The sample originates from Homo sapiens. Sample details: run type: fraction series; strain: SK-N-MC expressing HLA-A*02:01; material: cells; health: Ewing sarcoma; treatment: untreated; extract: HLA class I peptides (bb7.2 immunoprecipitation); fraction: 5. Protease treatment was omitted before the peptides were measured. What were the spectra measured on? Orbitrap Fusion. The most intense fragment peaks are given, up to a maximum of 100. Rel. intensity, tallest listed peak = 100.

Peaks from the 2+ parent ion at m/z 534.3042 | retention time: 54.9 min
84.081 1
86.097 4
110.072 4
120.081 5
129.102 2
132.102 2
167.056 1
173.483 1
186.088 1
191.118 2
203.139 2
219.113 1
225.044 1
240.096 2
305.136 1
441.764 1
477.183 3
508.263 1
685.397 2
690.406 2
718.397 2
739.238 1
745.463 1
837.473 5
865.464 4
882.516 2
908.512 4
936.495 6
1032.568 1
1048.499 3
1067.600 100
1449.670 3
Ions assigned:
84.08 immonium K-NH3
86.10 immonium L/I
110.07 immonium H
120.08 immonium F
132.10 y1
186.09 b2
203.14 y2
305.14 b3-H2O
441.76 y8++
508.26 b5
690.41 a7
718.40 b7
745.46 y7
837.47 a8
865.46 b8
882.52 y8
908.51 a9
936.50 b9
1067.60 p
Leading candidate: GQHKGPIFAL
Confidence: high, 99%
PTMs: none | Chemical formula: C50H78N14O12 | Bonds covered: 6 of 9 | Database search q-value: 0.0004